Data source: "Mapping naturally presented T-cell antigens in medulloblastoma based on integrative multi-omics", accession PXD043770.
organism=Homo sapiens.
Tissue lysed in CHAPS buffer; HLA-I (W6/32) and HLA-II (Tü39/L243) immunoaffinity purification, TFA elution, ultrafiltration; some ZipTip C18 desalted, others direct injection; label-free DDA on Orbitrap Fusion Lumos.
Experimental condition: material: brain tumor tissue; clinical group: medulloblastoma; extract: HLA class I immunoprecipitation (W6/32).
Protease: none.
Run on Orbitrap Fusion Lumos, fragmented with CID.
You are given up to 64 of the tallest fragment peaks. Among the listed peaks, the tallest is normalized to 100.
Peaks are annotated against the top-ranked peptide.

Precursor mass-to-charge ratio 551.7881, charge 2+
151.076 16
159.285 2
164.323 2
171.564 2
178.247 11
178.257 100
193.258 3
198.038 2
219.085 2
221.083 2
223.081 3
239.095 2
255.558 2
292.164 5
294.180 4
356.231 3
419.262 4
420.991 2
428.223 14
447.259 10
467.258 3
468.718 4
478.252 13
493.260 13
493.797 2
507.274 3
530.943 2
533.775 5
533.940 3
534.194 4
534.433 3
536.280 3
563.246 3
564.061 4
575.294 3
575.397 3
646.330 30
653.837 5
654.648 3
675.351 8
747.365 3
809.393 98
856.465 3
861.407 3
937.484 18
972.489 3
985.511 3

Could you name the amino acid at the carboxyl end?
The residue is phenylalanine (F).

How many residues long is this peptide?
Peptide length = 9 residues.

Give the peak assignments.
809.393 b7+
646.330 b6+
937.484 b8+
428.223 b4+
675.351 y5+
294.180 y2+
575.294 b5+

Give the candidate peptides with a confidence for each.
1) GRVDFAYKF (prob. 0.99)

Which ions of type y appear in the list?
y2 and y5.